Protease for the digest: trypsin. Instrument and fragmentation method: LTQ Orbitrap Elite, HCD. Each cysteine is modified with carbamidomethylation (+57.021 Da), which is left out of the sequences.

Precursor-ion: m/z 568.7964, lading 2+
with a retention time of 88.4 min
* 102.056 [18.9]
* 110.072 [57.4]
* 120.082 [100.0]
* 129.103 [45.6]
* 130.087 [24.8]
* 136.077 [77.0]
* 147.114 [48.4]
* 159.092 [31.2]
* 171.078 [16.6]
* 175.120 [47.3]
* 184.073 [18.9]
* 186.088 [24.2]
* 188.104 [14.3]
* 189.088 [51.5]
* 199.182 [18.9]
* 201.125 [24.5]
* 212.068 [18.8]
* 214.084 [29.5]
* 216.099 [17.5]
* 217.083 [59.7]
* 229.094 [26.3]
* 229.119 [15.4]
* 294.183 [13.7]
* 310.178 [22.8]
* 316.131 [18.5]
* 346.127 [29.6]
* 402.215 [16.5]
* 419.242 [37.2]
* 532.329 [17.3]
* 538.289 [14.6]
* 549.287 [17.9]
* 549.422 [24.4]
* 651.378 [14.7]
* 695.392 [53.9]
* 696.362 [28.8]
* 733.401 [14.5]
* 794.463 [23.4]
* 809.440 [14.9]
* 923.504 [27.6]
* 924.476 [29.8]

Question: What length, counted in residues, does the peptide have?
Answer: 9 amino acid residues.

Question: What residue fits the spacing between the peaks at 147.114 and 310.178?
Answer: Gap of 163.064 observed, consistent with residue mass 163.063 for tyrosine (Y).

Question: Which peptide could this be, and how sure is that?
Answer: NNAWIDIYK (highly likely)

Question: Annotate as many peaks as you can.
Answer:
y1-H2O: 129.103
y1-NH3: 130.087
Imm-Y: 136.077
y1: 147.114
Imm-W: 159.092
b2-NH3: 212.068
b2: 229.094
y2: 310.178
y4: 538.289
y5: 651.378

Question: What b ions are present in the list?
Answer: b2.

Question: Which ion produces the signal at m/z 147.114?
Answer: mz=147.114; ion=y1; description=the last residue (K), charge 1+

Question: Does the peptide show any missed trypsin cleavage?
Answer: There are none.